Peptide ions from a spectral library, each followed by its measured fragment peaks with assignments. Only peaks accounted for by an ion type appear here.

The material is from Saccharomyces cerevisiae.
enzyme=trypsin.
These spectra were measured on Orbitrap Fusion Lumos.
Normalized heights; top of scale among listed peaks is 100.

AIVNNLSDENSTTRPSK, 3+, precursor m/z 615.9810
(129.102, 4) <y1-H2O>
(157.133, 98) <a2>
(185.128, 45) <b2>
(200.139, 7) <NL-CO internal>
(214.118, 15) <VN internal>
(228.133, 3) <NL internal>
(229.093, 15) <NN internal>
(284.196, 7) <b3>
(328.161, 15) <VNN internal>
(331.197, 16) <y3>
(342.177, 8) <NNL internal>
(441.245, 6) <IVNN internal>
(445.738, 2) <y8 2+>
(487.299, 5) <y4>
(495.255, 3) <b5-NH3>
(501.253, 3) <y9-H2O 2+>
(510.260, 6) <y9 2+>
(567.774, 5) <y10 2+>
(588.347, 8) <y5>
(602.779, 5) <y11-NH3 2+>
(611.289, 28) <y11 2+>
(659.319, 3) <y12-NH3 2+>
(667.831, 18) <y12 2+>
(689.393, 11) <y6>
(715.846, 3) <y13-H2O 2+>
(716.340, 11) <y13-NH3 2+>
(724.852, 36) <y13 2+>
(773.360, 21) <y14-NH3 2+>
(776.425, 16) <y7>
(781.873, 70) <y14 2+>
(822.401, 6) <y15-H2O 2+>
(822.897, 22) <y15-NH3 2+>
(831.408, 100) <y15 2+>
(890.468, 14) <y8>
(1001.498, 3) <y9-H2O>
(1019.514, 14) <y9>
(1117.515, 2) <y10-NH3>
(1134.537, 19) <y10>
(1203.553, 5) <y11-H2O>
(1204.550, 7) <y11-NH3>
(1221.570, 46) <y11>
(1334.653, 8) <y12>
Estimated confidence: near certain, 99%